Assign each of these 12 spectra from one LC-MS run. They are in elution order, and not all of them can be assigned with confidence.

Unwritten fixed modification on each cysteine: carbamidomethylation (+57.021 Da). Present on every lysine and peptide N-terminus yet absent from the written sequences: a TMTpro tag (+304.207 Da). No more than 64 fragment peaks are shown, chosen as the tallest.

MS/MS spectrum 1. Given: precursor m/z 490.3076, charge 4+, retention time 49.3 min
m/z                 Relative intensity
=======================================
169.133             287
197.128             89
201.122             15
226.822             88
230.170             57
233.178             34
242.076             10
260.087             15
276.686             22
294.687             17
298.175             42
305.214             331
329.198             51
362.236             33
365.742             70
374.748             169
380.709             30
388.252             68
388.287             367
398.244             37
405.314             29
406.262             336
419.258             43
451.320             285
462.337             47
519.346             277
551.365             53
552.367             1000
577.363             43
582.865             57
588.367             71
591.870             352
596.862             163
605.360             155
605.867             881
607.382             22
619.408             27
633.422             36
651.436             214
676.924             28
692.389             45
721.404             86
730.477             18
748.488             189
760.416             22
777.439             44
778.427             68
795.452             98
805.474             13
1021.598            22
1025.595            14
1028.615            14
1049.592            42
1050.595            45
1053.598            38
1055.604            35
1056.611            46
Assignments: [(451.320, "y1 +K"), (552.367, "y2 +T"), (276.686, "y2 2+"), (651.436, "y3 +V"), (748.488, "y4 +P"), (374.748, "y4 2+"), (619.408, "y6 2+ +GK"), (676.924, "y7 2+ +N(deam)"), (406.262, "b1 +T"), (519.346, "b2 +L"), (721.404, "b4 +SN(deam)"), (778.427, "b5 +G"), (605.867, "b6 2+ +K"), (633.422, "y3-H2O"), (730.477, "y4-H2O"), (365.742, "y4-H2O 2+"), (588.367, "b3-H2O"), (760.416, "b5-H2O"), (596.862, "b6-H2O 2+"), (169.133, "internal PV-CO"), (197.128, "internal PV"), (201.122, "internal LS"), (242.076, "internal SN(deam)G-H2O"), (260.087, "internal SN(deam)G"), (298.175, "internal PVT"), (605.360, "internal N(deam)GK"), (692.389, "internal SN(deam)GK"), (305.214, "intact tag")]
Rank 1: TLSN(deam)GKPVTK
Probability: 99%
Close rivals: none
Elemental formula: C69[13C]21H155N15[15N]6O25; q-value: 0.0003; Residues the ladder does not order: none

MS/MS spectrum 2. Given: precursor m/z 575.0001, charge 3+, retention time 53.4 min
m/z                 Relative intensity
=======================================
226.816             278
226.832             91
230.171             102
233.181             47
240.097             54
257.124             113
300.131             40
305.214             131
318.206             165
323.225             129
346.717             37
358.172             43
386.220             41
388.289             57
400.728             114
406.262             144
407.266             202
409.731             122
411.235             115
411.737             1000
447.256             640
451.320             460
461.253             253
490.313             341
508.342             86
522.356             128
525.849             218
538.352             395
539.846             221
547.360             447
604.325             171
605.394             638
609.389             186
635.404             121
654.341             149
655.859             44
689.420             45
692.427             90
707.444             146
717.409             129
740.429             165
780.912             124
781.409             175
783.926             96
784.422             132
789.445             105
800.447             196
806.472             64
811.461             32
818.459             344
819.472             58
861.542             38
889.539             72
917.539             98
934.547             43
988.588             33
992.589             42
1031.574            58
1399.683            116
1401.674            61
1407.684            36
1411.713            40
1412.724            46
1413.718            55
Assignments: [(451.320, "y1 +K"), (538.352, "y2 +S"), (635.404, "y3 +P"), (318.206, "y3 2+"), (692.427, "y4 +G"), (346.717, "y4 2+"), (806.472, "y5 +N"), (604.325, "b3 +Q(-nh3)TS"), (717.409, "b4 +L"), (818.459, "b5 +T"), (1031.574, "b7 +VN"), (789.445, "y5-NH3"), (800.447, "b5-H2O"), (689.420, "a4"), (305.214, "intact tag")]
Rank 1: Q(-nh3)TSLTVNGPSK
Probability: 65%
Close rivals: TQ(-nh3)SLTVNGPSK (confidence 5%)
The order of two neighbouring residues is in doubt.

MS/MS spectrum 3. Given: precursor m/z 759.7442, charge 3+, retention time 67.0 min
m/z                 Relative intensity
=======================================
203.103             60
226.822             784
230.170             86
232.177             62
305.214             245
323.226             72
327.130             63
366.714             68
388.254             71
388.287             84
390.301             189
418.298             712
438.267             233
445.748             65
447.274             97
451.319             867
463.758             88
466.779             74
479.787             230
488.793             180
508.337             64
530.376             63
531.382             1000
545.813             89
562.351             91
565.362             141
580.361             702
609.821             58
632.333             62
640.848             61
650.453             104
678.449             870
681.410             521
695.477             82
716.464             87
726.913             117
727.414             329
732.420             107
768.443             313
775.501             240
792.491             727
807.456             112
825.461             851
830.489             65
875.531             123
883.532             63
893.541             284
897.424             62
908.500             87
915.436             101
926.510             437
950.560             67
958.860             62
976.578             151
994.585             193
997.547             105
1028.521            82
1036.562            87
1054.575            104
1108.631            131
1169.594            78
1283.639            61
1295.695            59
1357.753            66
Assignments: [(451.319, "y1 +K"), (580.361, "y2 +E"), (681.410, "y3 +T"), (768.443, "y4 +S"), (825.461, "y5 +G"), (926.510, "y6 +T"), (463.758, "y6 2+"), (997.547, "y7 +A"), (1054.575, "y8 +G"), (1169.594, "y9 +N(deam)"), (1283.639, "y10 +N"), (418.298, "b1 +I"), (531.382, "b2 +I"), (678.449, "b3 +F"), (792.491, "b4 +N"), (893.541, "b5 +T"), (994.585, "b6 +T"), (1108.631, "b7 +N"), (562.351, "y2-H2O"), (807.456, "y5-H2O"), (908.500, "y6-H2O"), (1036.562, "y8-H2O"), (875.531, "b5-H2O"), (976.578, "b6-H2O"), (390.301, "a1"), (650.453, "a3"), (203.103, "internal TT"), (305.214, "intact tag")]
Rank 1: IIFNTTNN(deam)GATGSTEK
Probability: 98%
Close rivals: none
Elemental formula: C86[13C]14H163N21[15N]4O34; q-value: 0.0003; Residues the ladder does not order: none

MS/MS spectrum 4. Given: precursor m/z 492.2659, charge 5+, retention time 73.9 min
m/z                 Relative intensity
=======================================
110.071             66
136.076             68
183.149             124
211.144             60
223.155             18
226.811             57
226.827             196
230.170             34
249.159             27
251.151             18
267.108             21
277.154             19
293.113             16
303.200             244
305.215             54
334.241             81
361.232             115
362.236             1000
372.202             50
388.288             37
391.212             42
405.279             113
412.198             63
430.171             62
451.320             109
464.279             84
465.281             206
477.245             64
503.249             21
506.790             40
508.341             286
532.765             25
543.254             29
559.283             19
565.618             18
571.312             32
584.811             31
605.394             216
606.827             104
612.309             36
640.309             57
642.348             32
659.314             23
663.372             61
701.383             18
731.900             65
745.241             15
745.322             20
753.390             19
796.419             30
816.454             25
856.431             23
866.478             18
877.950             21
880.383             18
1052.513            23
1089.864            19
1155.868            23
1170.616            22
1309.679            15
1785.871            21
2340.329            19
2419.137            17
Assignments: [(451.320, "y1 +K"), (508.341, "y2 +G"), (605.394, "y3 +P"), (303.200, "y3 2+"), (571.312, "y8 2+"), (606.827, "y9 2+ +A"), (663.372, "y10 2+ +I"), (731.900, "y11 2+ +H"), (796.419, "y12 2+ +E"), (877.950, "y13 2+ +Y"), (362.236, "b1 +G"), (866.478, "b5"), (334.241, "a1"), (465.281, "a2"), (183.149, "internal PL-CO"), (211.144, "internal PL"), (223.155, "internal HI-CO"), (249.159, "internal LY-CO"), (251.151, "internal HI"), (267.108, "internal EH"), (277.154, "internal LY"), (293.113, "internal YE"), (430.171, "internal YEH"), (503.249, "internal PLYE"), (543.254, "internal LYEH"), (640.309, "internal PLYEH"), (753.390, "internal PLYEHI"), (110.071, "immonium H"), (136.076, "immonium Y"), (305.215, "intact tag")]
Rank 1: GMPLYEHIAELNGTPGK plus a sodium ion in place of a proton (+21.982 Da), site not determined
Probability: 90%
Close rivals: none

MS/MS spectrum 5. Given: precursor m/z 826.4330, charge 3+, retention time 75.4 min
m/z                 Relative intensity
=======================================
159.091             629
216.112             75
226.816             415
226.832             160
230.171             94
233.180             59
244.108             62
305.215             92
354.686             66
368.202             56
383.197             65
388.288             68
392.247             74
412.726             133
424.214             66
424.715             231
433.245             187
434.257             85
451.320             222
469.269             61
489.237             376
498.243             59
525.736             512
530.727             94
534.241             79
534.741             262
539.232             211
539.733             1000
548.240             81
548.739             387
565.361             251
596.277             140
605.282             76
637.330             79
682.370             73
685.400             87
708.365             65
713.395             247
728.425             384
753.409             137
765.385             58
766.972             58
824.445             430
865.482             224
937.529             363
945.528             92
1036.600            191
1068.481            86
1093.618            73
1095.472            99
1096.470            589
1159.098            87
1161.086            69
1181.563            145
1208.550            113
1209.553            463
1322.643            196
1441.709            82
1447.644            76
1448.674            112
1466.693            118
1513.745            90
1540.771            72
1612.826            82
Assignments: [(451.320, "y1 +K"), (565.361, "y2 +N"), (728.425, "y3 +Y"), (865.482, "y4 +H"), (433.245, "y4 2+"), (1441.709, "y10"), (1540.771, "y11 +V"), (434.257, "b1 +E"), (682.370, "b3 +FT"), (753.409, "b4 +A"), (824.445, "b5 +A"), (937.529, "b6 +L"), (1036.600, "b7 +V"), (1093.618, "b8 +G"), (1513.745, "b12"), (1612.826, "b13 +V"), (305.215, "intact tag")]
Rank 1: EFTAALVGSAM(ox)DVHYNK
Probability: 85%
Close rivals: EFTAALVGSSMDVHYNK (confidence 5%)
The fragments do not clearly separate these candidates.
Elemental formula: C98[13C]14H175N23[15N]4O33S; Residues the ladder does not order: F2-T3, S9-D12

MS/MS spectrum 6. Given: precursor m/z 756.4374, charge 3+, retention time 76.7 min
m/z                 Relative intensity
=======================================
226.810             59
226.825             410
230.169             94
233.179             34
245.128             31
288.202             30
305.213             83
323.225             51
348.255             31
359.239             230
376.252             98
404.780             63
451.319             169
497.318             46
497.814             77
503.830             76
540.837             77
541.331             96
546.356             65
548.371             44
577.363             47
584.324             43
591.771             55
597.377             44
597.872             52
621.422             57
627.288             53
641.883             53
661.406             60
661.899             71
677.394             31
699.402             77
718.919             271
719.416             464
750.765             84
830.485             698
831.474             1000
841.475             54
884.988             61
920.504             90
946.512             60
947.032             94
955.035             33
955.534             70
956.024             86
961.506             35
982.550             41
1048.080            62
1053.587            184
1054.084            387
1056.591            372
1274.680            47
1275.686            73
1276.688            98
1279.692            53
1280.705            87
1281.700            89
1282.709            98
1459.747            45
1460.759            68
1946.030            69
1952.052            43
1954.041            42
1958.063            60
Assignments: [(288.202, "y2 +LR"), (359.239, "y3 +A"), (831.474, "y7"), (1274.680, "y11"), (1459.747, "y13 +GQ"), (376.252, "b1 +A"), (404.780, "b2 2+ +K"), (497.318, "b4 2+ +GQ"), (540.837, "b5 2+ +S"), (597.377, "b6 2+ +L"), (661.406, "b7 2+ +Q"), (718.919, "b8 2+ +D"), (955.035, "b12 2+"), (348.255, "a1"), (750.765, "prec-NH3 3+"), (305.213, "intact tag"), (719.416, "b8 2+ iso1"), (955.534, "b12 2+ iso1"), (1275.686, "y11 iso1"), (1276.688, "y11 iso2"), (1460.759, "y13 iso1")]
Rank 1: AKGQSLQDPFLN(deam)ALR
Probability: 90%
Close rivals: none
Elemental formula: C89[13C]14H169N23[15N]4O29; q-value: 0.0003; Residues the ladder does not order: G3-Q4, P9-N12, L14-R15

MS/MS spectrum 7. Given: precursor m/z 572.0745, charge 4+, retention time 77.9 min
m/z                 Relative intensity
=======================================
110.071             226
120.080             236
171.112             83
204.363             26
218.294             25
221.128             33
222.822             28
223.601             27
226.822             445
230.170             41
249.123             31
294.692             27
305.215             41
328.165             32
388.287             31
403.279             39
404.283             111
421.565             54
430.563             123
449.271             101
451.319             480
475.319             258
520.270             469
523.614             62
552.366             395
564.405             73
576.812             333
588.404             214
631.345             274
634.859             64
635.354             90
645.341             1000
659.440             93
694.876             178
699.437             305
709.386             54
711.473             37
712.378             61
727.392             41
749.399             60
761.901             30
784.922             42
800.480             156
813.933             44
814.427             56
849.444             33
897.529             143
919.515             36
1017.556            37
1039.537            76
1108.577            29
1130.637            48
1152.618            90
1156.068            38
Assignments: [(451.319, "y1 +K"), (552.366, "y2 +T"), (699.437, "y3 +F"), (800.480, "y4 +T"), (897.529, "y5 +P"), (449.271, "y5 2+"), (749.399, "y10 2+"), (849.444, "y12 2+ +AE"), (404.283, "b1 +V"), (475.319, "b2 +A"), (588.404, "b3 +L"), (659.440, "b4 +A"), (1039.537, "b7 +END(na)"), (1152.618, "b8 +L"), (645.341, "b9 2+ +H"), (694.876, "b10 2+ +V"), (784.922, "b12-H2O 2+"), (221.128, "internal TF-CO"), (249.123, "internal TF"), (110.071, "immonium H"), (120.080, "immonium F"), (305.215, "intact tag")]
Rank 1: VALAENDLHVPTFTK and a sodium ion in place of a proton (+21.982 Da), position not fixed by the fragments
Probability: 90%
Close rivals: none

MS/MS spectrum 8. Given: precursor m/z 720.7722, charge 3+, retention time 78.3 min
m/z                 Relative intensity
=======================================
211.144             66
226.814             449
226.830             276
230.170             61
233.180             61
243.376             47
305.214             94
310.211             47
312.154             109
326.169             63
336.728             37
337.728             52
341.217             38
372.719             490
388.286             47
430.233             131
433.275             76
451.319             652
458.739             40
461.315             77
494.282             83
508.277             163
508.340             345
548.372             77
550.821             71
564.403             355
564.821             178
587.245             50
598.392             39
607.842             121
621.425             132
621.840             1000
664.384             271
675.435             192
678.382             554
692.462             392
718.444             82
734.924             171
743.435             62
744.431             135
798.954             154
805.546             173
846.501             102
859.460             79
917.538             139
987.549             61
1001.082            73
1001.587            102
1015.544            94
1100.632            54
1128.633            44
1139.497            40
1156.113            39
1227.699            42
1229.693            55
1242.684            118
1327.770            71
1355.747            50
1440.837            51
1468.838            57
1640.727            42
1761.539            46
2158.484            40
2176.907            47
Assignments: [(451.319, "y1 +K"), (564.403, "y2 +I"), (692.462, "y3 +Q"), (805.546, "y4 +I"), (461.315, "b1 +R"), (744.431, "b4 +PAN(deam)"), (372.719, "b4 2+"), (859.460, "b5 +D"), (430.233, "b5 2+"), (458.739, "b6 2+ +G"), (1015.544, "b7 +V"), (508.277, "b7 2+"), (1128.633, "b8 +I"), (564.821, "b8 2+"), (1242.684, "b9 +N"), (621.840, "b9 2+"), (1355.747, "b10 +L"), (678.382, "b10 2+"), (1468.838, "b11 +I"), (734.924, "b11 2+"), (798.954, "b12 2+ +Q"), (675.435, "y3-NH3"), (987.549, "a7"), (1100.632, "a8"), (1327.770, "a10"), (1440.837, "a11"), (341.217, "internal INL"), (305.214, "intact tag")]
Rank 1: RPAN(deam)DGVINLIQIK
Probability: 98%
Close rivals: none
Elemental formula: C84[13C]14H168N22[15N]4O27; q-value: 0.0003; Residues the ladder does not order: P2-N4

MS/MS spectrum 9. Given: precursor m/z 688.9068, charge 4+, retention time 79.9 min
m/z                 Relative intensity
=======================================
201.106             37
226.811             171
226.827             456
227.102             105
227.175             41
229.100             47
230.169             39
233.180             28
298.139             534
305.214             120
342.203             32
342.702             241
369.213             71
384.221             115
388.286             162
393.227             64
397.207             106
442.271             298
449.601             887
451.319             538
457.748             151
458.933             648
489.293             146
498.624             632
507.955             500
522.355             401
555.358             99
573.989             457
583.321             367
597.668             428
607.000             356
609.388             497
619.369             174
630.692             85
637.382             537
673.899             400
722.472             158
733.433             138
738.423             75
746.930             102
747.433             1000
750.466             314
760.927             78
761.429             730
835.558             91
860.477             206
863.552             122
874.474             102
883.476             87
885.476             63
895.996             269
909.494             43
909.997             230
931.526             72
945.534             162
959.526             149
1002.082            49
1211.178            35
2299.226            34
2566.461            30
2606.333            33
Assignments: [(451.319, "y1 +K"), (522.355, "y2 +A"), (637.382, "y3 +S(fo)"), (750.466, "y4 +L"), (863.552, "y5 +L"), (442.271, "b1 +H"), (555.358, "b2 +L"), (342.702, "b3 2+ +E"), (393.227, "b4 2+ +T"), (457.748, "b5 2+ +E"), (673.899, "b6 2+ +K"), (449.601, "b6 3+"), (747.433, "b7 2+ +F"), (498.624, "b7 3+"), (860.477, "b9 2+ +PE"), (573.989, "b9 3+"), (895.996, "b10 2+ +A"), (597.668, "b10 3+"), (945.534, "b11 2+ +V"), (630.692, "b11 3+"), (1002.082, "b12 2+ +L"), (619.369, "y3-H2O"), (384.221, "b4-H2O 2+"), (738.423, "b7-H2O 2+"), (227.102, "internal PE"), (227.175, "internal LL"), (298.139, "internal PEA"), (342.203, "internal LLS(fo)"), (397.207, "internal PEAV"), (305.214, "intact tag")]
Rank 1: HLETEKFPEAVLLS(fo)AK
Probability: 90%
Close rivals: none
Elemental formula: C108[13C]21H209N23[15N]6O35; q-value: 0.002; Residues the ladder does not order: P8-E9

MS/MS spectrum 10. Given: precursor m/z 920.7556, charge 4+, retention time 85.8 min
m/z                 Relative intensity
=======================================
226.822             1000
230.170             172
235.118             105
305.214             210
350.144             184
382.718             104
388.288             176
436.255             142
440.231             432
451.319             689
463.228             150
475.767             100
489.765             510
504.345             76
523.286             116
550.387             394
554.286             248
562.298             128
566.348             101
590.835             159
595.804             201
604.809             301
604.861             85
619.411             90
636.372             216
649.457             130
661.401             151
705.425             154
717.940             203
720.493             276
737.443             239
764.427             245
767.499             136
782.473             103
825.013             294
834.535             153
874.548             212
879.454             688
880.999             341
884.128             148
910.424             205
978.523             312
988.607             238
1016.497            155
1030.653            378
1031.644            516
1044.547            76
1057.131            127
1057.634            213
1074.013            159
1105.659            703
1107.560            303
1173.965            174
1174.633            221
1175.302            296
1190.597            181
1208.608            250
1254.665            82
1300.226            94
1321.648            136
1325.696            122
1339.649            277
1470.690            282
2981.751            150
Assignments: [(451.319, "y1 +K"), (550.387, "y2 +V"), (649.457, "y3 +V"), (720.493, "y4 +A"), (834.535, "y5 +N"), (1030.653, "y7 +PV"), (767.499, "y9 2+ +AK"), (825.013, "y10 2+ +N(deam)"), (874.548, "y11 2+ +V"), (988.607, "y13 2+ +DL"), (1057.131, "y14 2+ +H"), (1105.659, "y15 2+ +P"), (737.443, "y15 3+"), (436.255, "b1 +M"), (523.286, "b2 +S"), (636.372, "b3 +L"), (764.427, "b4 +Q"), (879.454, "b5 +D"), (978.523, "b6 +V"), (1107.560, "b7 +E"), (1208.608, "b8 +T"), (1339.649, "b9 +M"), (1470.690, "b10 +M"), (910.424, "b13 2+ +PHD"), (1016.497, "b15 2+ +LV"), (1074.013, "b16 2+ +N(deam)"), (1325.696, "b18 2+ +AK"), (884.128, "b18 3+"), (1190.597, "b8-H2O"), (1321.648, "b9-H2O"), (235.118, "internal PH"), (350.144, "internal PHD"), (463.228, "internal PHDL"), (504.345, "internal AK"), (562.298, "internal PHDLV"), (305.214, "intact tag"), (1057.634, "y14 2+ iso1")]
Rank 1: MSLQDVETMMPHDLVN(deam)AKPVNAVVK
Probability: 99%
Close rivals: none
Elemental formula: C143[13C]21H274N34[15N]6O47S3; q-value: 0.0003; Residues the ladder does not order: A17-K18, P19-V20

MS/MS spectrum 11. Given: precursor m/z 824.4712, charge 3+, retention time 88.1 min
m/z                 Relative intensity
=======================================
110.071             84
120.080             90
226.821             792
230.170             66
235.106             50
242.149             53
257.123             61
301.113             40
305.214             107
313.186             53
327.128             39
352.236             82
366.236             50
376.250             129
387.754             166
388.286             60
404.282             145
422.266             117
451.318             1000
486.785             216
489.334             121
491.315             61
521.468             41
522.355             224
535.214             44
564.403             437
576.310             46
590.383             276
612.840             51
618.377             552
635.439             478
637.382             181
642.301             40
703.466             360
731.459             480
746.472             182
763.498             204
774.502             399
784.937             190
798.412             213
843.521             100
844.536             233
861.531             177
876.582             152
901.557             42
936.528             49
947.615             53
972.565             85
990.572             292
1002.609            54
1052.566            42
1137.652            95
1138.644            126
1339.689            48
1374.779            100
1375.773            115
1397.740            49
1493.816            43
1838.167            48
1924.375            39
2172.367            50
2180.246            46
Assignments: [(451.318, "y1 +K"), (564.403, "y2 +L"), (635.439, "y3 +A"), (763.498, "y4 +Q"), (876.582, "y5 +L"), (947.615, "y6 +A"), (404.282, "b1 +V"), (491.315, "b2 +S"), (590.383, "b3 +V"), (703.466, "b4 +L"), (774.502, "b5 +A"), (861.531, "b6 +S"), (990.572, "b7 +E"), (1137.652, "b8 +F"), (746.472, "y4-NH3"), (843.521, "b6-H2O"), (972.565, "b7-H2O"), (235.106, "internal FS"), (242.149, "internal LQ"), (257.123, "internal GQA"), (301.113, "internal DGQ"), (313.186, "internal QAL"), (120.080, "immonium F"), (305.214, "intact tag")]
Rank 1: VSVLASEFSDGQALQALK
Probability: 99%
Close rivals: none
Elemental formula: C98[13C]14H185N23[15N]4O34; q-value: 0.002; Peptide ends: one end was not made by the enzyme; Residues the ladder does not order: S9-Q12

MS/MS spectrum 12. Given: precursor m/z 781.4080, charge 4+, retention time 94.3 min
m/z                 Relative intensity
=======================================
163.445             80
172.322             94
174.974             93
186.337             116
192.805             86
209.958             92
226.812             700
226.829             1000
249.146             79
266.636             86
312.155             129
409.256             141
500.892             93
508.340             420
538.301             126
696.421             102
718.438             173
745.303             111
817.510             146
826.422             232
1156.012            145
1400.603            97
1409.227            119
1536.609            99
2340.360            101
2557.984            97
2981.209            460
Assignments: [(508.340, "y2 +GK"), (696.421, "y4 +ST"), (718.438, "b4"), (817.510, "b5 +V")]
Rank 1: VNTVVEEM(ox)LMNAIYDAPVDSTGK selected as M+2
Probability: 30%
Close rivals: VNTVVEEMLM(ox)NAIYDAPVDSTGK selected as M+2 (confidence 25%)
The doubt is over which residue is modified.

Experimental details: Protein digestion was performed with trypsin. MS instrument: Orbitrap Fusion Lumos.